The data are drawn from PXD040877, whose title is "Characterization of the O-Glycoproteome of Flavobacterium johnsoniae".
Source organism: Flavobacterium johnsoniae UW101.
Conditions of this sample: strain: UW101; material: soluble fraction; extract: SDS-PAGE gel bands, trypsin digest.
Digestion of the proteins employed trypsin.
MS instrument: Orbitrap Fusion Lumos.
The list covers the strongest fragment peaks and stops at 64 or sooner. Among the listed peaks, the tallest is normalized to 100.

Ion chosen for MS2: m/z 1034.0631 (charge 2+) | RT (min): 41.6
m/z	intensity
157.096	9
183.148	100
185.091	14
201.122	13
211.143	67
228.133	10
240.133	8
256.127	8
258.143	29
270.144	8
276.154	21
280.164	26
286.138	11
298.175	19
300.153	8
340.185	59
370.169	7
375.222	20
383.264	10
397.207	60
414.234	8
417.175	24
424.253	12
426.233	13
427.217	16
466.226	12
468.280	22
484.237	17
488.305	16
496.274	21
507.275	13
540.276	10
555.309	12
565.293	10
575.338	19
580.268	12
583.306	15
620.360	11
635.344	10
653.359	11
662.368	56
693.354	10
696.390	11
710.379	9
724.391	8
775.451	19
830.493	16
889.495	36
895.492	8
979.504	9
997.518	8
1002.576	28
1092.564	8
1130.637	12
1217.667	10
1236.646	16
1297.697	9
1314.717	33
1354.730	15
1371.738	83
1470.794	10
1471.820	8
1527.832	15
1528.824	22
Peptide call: ISPIEGVGPSQLNISSLVEK
Reliability: almost certain
PTMs: none
Formula: C91H155N23O31
Calculated monoisotopic mass: 2066.1259 Da
Backbone bonds with an ion: 15 of 19
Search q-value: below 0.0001
Source protein: Recombination protein RecR (recR, A5FN24)
Location: 112-131
Taxon: Flavobacterium johnsoniae
Measured neutral mass: 2066.112 Da
Ion assignments: 157.096: GV internal, 183.148: PI-CO internal, 185.091: SP internal, 201.122: b2+, 211.143: PI internal, 228.133: LN internal, 258.143: y2-H2O+, 276.154: y2+, 280.164: b3-H2O+, 286.138: EGV internal, 298.175: b3+, 300.153: IEG internal, 340.185: PIE internal, 370.169: GPSQ internal, 375.222: y3+, 397.207: PIEG internal, 426.233: PSQL internal, 427.217: SPIE internal, 488.305: y4+, 496.274: PIEGV internal, 540.276: PSQLN internal, 575.338: y5+, 653.359: PSQLNI internal, 662.368: y6+, 696.390: b7+, 775.451: y7+, 889.495: y8+, 1002.576: y9+, 1130.637: y10+, 1217.667: y11+, 1297.697: y12-NH3+, 1314.717: y12+, 1371.738: y13+, 1527.832: y15+, 1528.824: y15+ M+1